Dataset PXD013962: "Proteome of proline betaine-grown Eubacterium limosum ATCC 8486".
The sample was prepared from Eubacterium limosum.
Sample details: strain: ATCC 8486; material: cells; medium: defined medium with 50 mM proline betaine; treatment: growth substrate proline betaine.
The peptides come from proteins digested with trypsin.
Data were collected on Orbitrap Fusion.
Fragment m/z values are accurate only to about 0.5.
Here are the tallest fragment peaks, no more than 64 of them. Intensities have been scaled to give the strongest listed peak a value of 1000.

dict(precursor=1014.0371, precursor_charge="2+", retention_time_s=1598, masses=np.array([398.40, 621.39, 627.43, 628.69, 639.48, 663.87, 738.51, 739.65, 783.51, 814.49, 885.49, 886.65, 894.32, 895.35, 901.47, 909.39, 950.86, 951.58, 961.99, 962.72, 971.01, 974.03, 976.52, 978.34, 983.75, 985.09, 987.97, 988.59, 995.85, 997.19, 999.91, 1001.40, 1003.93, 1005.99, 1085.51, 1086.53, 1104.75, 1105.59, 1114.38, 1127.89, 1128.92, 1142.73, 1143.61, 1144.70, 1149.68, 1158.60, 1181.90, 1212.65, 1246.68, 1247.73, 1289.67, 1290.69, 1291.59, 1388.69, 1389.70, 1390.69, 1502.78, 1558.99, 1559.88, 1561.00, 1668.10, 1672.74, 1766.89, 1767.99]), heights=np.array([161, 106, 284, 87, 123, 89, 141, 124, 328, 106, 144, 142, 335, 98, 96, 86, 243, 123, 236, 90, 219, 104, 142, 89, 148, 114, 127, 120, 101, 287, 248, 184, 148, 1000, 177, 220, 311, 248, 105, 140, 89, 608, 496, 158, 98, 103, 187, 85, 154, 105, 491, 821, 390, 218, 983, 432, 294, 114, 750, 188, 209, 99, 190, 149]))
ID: KINLGIVFGGQSGEHEVSR, fairly confident, 90%
Molecular formula: C88H143N27O28 | Bonds covered: 7 of 18 | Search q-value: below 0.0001 | Protein: D-alanine--D-alanine ligase (ddl, A0A6N2Z8H5) | Protein positions: 165-183 | Protein's organism: Eubacterium limosum | Order not shown by the fragments: K1-L4, G5-I6, G10-Q11, S12-E14, H15-R19
Peaks accounted for: 627.43 [y5]; 1085.51 [y10]; 1142.73 [y11]; 1289.67 [y12]; 1388.69 [y13]; 1558.99 [y15]; 639.48 [b6]; 738.51 [b7]; 885.49 [b8]; 1127.89 [b11]; 621.39 [b6-H2O]; 1005.99 [p-NH3²⁺]; 1128.92 [b11 13C]; 1143.61 [y11 13C]